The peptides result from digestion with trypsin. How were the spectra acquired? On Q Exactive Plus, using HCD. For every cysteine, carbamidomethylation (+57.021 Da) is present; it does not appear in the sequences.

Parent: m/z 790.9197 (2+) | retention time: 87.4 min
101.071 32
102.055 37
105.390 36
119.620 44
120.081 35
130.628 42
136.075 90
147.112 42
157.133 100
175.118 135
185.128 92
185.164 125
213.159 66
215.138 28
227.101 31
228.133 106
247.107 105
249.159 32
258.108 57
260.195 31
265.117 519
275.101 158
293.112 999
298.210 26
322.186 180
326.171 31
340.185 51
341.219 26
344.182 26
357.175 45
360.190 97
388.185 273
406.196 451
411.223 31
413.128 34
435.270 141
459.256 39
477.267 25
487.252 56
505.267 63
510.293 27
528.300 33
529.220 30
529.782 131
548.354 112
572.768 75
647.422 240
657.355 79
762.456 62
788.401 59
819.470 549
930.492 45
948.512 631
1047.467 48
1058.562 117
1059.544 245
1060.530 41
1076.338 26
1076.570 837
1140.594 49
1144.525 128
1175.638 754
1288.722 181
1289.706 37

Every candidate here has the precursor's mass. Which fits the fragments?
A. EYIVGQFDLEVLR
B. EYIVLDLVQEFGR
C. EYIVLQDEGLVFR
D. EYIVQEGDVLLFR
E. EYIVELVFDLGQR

Option D: EYIVQEGDVLLFR.

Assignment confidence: almost certain
Peak annotations:
Q immonium 101.071
a1 102.055
F immonium 120.081
Y immonium 136.075
y1 175.118
internal IV-CO 185.164
internal IV 213.159
internal VQ 228.133
internal QE 258.108
a2 265.117
b2-H2O 275.101
b2 293.112
y2 322.186
internal IVQ 341.219
internal VQE 357.175
b3-H2O 388.185
b3 406.196
y3 435.270
a4 477.267
b4-H2O 487.252
b4 505.267
y9-H2O^2+ 529.782
y4 548.354
y5 647.422
y6 762.456
y7 819.470
y8 948.512
y9-H2O 1058.562
y9-NH3 1059.544
y9 1076.570
y10 1175.638
y11 1288.722